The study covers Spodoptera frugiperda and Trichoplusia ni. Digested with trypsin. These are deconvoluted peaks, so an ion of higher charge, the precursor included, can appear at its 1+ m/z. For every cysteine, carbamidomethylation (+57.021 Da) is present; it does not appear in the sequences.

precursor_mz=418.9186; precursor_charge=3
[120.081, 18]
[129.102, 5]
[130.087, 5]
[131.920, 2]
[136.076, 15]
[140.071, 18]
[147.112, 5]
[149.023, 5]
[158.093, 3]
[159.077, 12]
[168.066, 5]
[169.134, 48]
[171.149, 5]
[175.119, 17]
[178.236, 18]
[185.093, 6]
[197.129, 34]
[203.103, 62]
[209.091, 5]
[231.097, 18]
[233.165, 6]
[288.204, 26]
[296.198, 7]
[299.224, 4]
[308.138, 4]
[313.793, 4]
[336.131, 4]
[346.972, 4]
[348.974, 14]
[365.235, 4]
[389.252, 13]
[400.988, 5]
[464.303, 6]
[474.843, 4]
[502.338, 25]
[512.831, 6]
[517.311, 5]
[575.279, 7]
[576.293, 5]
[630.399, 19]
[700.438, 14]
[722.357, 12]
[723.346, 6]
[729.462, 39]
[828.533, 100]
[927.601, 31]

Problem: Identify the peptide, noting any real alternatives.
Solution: TEPVVVIRVDK - high

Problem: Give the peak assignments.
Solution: 147.112 y1, 517.311 y4, 630.399 y5, 729.462 y6, 365.235 y6 2+, 828.533 y7, 927.601 y8, 464.303 y8 2+, 512.831 y9 2+, 231.097 b2, 129.102 y1-H2O, 130.087 y1-NH3, 203.103 a2, 169.134 internal PV-CO, 197.129 internal PV, 296.198 internal PVV

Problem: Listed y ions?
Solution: y1, y4, y5, y6, y7, y8 and y9.

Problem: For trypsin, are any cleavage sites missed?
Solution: The missed-cleavage count is 1, with no cut after R8.